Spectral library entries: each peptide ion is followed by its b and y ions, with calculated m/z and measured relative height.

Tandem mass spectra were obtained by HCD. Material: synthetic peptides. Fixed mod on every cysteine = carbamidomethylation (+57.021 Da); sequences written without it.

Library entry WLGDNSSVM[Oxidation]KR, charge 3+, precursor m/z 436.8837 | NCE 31
175.119 = 200 y1; 225.628 = 10 y3^2; 275.163 = 40 y4^2; 300.171 = 80 b2
303.214 = 90 y2; 318.679 = 60 y5^2; 357.192 = 20 b3; 362.195 = 130 y6^2
419.216 = 360 y7^2; 450.249 = 200 y3; 476.729 = 200 y8^2; 505.240 = 999 y9^2
549.318 = 200 y4; 561.782 = 579 y10^2; 636.350 = 300 y5; 723.382 = 160 y6
837.425 = 50 y7; 952.452 = 20 y8; 1009.473 = 40 y9

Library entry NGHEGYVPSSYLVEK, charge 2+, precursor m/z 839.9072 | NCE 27
147.113 = 100 y1; 276.155 = 190 y2; 309.131 = 460 b3; 375.224 = 150 y3
438.173 = 470 b4; 488.308 = 90 y4; 495.195 = 120 b5; 514.725 = 10 b10^2
596.257 = 30 b11^2; 651.371 = 50 y5; 652.799 = 120 b12^2; 658.258 = 340 b6
702.333 = 40 b13^2; 738.403 = 40 y6; 754.375 = 939 y13^2; 757.326 = 749 b7
766.854 = 20 b14^2; 782.886 = 130 y14^2; 825.435 = 40 y7; 854.379 = 20 b8
922.488 = 999 y8; 941.411 = 10 b9; 1021.556 = 290 y9; 1028.443 = 30 b10
1184.620 = 90 y10; 1191.506 = 70 b11; 1241.641 = 500 y11; 1304.591 = 120 b12
1370.684 = 290 y12; 1403.659 = 100 b13; 1532.702 = 40 b14

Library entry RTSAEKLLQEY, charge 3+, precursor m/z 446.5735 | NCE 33
182.081 = 999 y1; 258.156 = 46 b2; 311.124 = 23 y2; 337.185 = 46 b6^2
345.188 = 163 b3; 393.727 = 360 b7^2; 416.225 = 256 b4; 450.269 = 267 b8^2
514.298 = 58 b9^2; 545.268 = 743 b5; 578.820 = 46 b10^2; 673.363 = 267 b6
786.447 = 139 b7; 793.445 = 12 y6

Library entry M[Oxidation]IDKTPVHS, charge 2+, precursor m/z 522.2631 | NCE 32
243.109 = 999 y2; 261.127 = 263 b2; 376.154 = 210 b3; 392.203 = 140 y7^2
439.230 = 543 y4; 469.742 = 315 b8^2; 504.249 = 140 b4; 540.278 = 193 y5
605.296 = 193 b5; 668.373 = 210 y6; 783.400 = 614 y7; 801.417 = 789 b7

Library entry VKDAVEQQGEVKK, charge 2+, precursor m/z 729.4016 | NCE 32
147.113 = 110 y1; 228.171 = 320 b2; 275.208 = 250 y2; 343.198 = 240 b3
374.276 = 120 y3; 414.235 = 120 b4; 513.303 = 110 b5; 558.306 = 40 y10^2
560.340 = 170 y5; 615.820 = 130 y11^2; 642.346 = 80 b6; 679.867 = 509 y12^2
688.399 = 80 y6; 816.457 = 230 y7; 945.500 = 619 y8; 1044.568 = 350 y9
1084.527 = 200 b10; 1115.605 = 300 y10; 1183.595 = 160 b11; 1230.632 = 999 y11

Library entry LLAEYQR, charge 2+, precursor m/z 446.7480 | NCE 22
227.175 = 280 b2; 298.213 = 40 b3; 333.664 = 20 y5^2; 390.206 = 30 y6^2
427.255 = 10 b4; 466.241 = 80 y3; 595.283 = 130 y4; 666.321 = 999 y5
779.405 = 120 y6

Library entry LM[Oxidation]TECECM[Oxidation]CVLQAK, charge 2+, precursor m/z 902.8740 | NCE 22
147.113 = 180 y1; 218.150 = 709 y2; 261.127 = 659 b2; 346.208 = 649 y3
362.174 = 230 b3; 459.293 = 689 y4; 491.217 = 330 b4; 558.361 = 140 y5
651.248 = 100 b5; 657.769 = 140 y10^2; 718.392 = 240 y6; 772.814 = 679 y12^2
780.290 = 150 b6; 846.332 = 250 y13^2; 865.427 = 140 y7; 1025.458 = 410 y8
1087.356 = 80 b8; 1154.500 = 320 y9; 1247.387 = 70 b9; 1314.531 = 769 y10
1346.455 = 340 b10; 1443.573 = 340 y11; 1459.539 = 360 b11; 1544.621 = 999 y12
1587.598 = 330 b12; 1658.635 = 110 b13

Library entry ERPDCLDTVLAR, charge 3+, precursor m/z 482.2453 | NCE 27
175.119 = 260 y1; 229.658 = 20 y4^2; 246.156 = 210 y2; 280.182 = 80 y5^2
286.151 = 160 b2; 329.634 = 180 b5^2; 359.240 = 999 y3; 386.176 = 140 b6^2
443.690 = 100 b7^2; 458.309 = 460 y4; 494.214 = 180 b8^2; 498.231 = 230 b4
559.356 = 839 y5; 658.261 = 969 b5; 674.383 = 909 y6; 771.345 = 220 b6
787.467 = 70 y7; 886.372 = 220 b7; 987.420 = 150 b8; 1086.488 = 30 b9

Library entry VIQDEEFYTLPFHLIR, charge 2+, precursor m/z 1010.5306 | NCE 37
175.119 = 240 y1; 213.160 = 200 b2; 288.203 = 110 y2; 341.218 = 90 b3
401.287 = 140 y3; 456.245 = 80 b4; 538.346 = 150 y4; 585.288 = 30 b5
685.414 = 60 y5; 714.330 = 30 b6; 782.467 = 999 y6; 895.551 = 270 y7
996.599 = 420 y8; 1159.662 = 380 y9; 1306.731 = 270 y10; 1435.773 = 140 y11
1564.816 = 70 y12; 1679.843 = 80 y13; 1807.901 = 20 y14

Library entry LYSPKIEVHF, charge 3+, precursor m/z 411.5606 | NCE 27
166.086 = 999 y1; 277.155 = 80 b2; 295.171 = 30 b5^2; 303.145 = 140 y2
386.721 = 110 y6^2; 402.214 = 100 y3; 435.248 = 539 y7^2; 478.764 = 709 y8^2
531.256 = 60 y4; 560.295 = 360 y9^2; 644.340 = 160 y5; 772.435 = 100 y6
869.488 = 140 y7

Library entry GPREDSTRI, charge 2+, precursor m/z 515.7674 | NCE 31
132.102 = 120 y1; 155.081 = 110 b2; 311.183 = 100 b3; 389.251 = 50 y3
440.225 = 80 b4; 450.220 = 709 b8^2; 476.283 = 769 y4; 487.257 = 80 y8^2
555.252 = 999 b5; 591.310 = 280 y5; 642.284 = 170 b6; 720.352 = 460 y6
743.332 = 260 b7

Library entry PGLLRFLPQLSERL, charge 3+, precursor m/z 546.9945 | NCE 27
155.081 = 200 b2; 268.166 = 80 b3; 269.179 = 40 b5^2; 309.184 = 40 y5^2
342.713 = 120 b6^2; 399.255 = 639 b7^2; 417.246 = 80 y3; 421.740 = 999 y7^2
447.782 = 280 b8^2; 504.278 = 639 y4; 511.811 = 599 b9^2; 568.353 = 120 b10^2
617.362 = 519 y5; 629.867 = 80 y10^2; 684.419 = 80 b6; 686.409 = 240 y11^2
742.951 = 280 y12^2; 745.420 = 160 y6; 771.462 = 879 y13^2; 797.503 = 480 b7
842.473 = 400 y7; 1022.615 = 80 b9

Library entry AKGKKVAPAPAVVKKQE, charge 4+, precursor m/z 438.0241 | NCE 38
148.060 = 120 y1; 193.132 = 30 b4^2; 200.139 = 170 b2; 257.161 = 70 b3
266.658 = 20 y4^2; 276.119 = 160 y2; 306.713 = 140 b6^2; 316.192 = 100 y5^2
316.871 = 30 b10^3; 342.232 = 90 b7^2; 356.213 = 140 y10^3; 365.727 = 80 y6^2
385.256 = 220 b4; 390.758 = 180 b8^2; 401.245 = 80 y7^2; 404.214 = 380 y3
426.277 = 410 b9^2; 449.294 = 20 b14^3; 449.771 = 999 y8^2; 474.803 = 140 b10^2
485.290 = 100 y9^2; 510.322 = 130 b11^2; 513.351 = 50 b5; 517.319 = 10 y15^3
532.309 = 380 y4; 533.816 = 90 y10^2; 569.335 = 30 y11^2; 612.419 = 80 b6
631.377 = 250 y5; 683.456 = 100 b7; 730.446 = 140 y6; 780.509 = 40 b8
801.483 = 110 y7; 851.546 = 80 b9; 898.536 = 150 y8; 969.573 = 30 y9
1019.636 = 10 b11